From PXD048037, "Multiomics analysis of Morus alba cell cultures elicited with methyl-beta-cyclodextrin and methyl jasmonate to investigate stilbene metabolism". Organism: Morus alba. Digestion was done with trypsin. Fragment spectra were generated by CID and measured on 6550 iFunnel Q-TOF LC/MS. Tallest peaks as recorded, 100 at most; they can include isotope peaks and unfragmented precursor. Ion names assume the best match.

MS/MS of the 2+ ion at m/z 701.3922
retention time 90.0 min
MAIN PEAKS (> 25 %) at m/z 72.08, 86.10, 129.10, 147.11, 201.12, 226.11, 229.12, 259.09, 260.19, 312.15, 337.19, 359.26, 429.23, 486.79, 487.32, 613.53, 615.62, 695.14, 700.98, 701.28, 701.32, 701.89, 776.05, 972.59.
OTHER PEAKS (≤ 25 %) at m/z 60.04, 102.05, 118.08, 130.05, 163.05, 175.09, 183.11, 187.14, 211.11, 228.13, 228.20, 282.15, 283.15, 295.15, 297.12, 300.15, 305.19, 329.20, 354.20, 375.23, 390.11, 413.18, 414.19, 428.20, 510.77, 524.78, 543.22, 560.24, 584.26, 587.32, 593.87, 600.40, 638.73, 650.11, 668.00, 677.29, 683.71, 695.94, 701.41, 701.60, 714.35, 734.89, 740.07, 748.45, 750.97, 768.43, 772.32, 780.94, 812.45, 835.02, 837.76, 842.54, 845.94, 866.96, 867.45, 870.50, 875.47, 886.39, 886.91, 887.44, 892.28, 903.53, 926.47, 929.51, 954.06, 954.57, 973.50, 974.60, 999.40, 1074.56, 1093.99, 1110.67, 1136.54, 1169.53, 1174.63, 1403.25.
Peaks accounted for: 72.08 is V immonium, 86.10 is L/I immonium, 102.05 is a1, 129.10 is y1-H2O, 147.11 is y1, 201.12 is a2, 211.11 is b2-H2O, 229.12 is b2, 260.19 is y2, 282.15 is b3-H2O, 300.15 is b3, 359.26 is y3, 413.18 is b4-H2O, 414.19 is b4-H2O isotope, 487.32 is y4, 560.24 is b5, 587.32 is y10++, 600.40 is y5, 842.54 is y7
Proposed peptide: EVAMEELLQVIK, probability 90%
Molecular formula: C62H108N14O20S
Mass error: +8.1 ppm
Backbone bonds with an ion: 8 of 11
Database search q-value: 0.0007